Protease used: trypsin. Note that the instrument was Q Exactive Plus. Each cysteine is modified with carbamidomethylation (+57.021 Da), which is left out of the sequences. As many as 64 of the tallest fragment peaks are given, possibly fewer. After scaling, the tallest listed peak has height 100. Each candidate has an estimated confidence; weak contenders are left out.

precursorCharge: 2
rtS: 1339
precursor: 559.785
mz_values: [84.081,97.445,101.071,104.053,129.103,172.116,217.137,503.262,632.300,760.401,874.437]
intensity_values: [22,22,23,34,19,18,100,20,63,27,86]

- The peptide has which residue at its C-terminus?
  Arginine, R.

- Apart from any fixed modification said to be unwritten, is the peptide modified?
  Nope.

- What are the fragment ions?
  503.262,y4
632.300,y5 +E
760.401,y6 +K
874.437,y7 +N
217.137,a2
84.081,immonium K-NH3
101.071,immonium Q
104.053,immonium M

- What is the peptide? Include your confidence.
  {"MINKEEAQR": "99%"}

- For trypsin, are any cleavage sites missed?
  1, on the C-terminal side of K4.